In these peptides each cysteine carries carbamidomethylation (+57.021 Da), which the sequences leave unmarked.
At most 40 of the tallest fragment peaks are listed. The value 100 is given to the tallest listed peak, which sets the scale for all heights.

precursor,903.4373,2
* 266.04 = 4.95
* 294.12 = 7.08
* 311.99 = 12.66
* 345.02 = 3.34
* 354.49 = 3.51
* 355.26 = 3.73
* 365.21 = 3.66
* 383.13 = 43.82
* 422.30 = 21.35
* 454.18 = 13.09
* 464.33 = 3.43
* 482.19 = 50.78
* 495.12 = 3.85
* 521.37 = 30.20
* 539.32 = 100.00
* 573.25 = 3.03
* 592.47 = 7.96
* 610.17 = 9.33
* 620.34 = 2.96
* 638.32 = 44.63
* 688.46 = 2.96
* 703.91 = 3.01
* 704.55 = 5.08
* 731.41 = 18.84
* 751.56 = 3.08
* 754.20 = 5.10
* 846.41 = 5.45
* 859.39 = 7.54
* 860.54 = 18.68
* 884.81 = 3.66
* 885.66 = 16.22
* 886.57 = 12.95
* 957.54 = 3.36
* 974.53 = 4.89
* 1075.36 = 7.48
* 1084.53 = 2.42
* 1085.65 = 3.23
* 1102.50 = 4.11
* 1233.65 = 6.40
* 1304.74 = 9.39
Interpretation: LWMAAMQQDPVASSHK(+6) 90%
PTMs: a heavy SILAC label on K16
Chemical formula: C72[13C]6H122N22O23S2
Monoisotopic mass: 1804.8696 Da
Error: -5.3 ppm
Cleavages seen: 8 of 15
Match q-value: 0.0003
From protein: Glutathione S-transferase omega-1 (Gsto1, O09131)
Precursor neutral mass: 1804.860 Da
What each peak is: 731.41 y7; 1304.74 y12; 1075.36 b9; 1233.65 y11; 846.41 y8; 704.55 b6; 974.53 y9; 1102.50 y10; 464.33 y4; 957.54 y9-NH3; 1085.65 y10-NH3; 573.25 b5; 688.46 y13(2+); 1084.53 y10-H2O

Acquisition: The sample was sourced from Mus musculus. Recorded for this sample: strain: TtT/GF; material: cultured cells; silac mix: vehicle (light) and TGFβ (heavy); fraction: fraction 16. Protein digestion was performed with trypsin. The mass spectrometer was LTQ Orbitrap. Fragment tolerance: 0.5 m/z.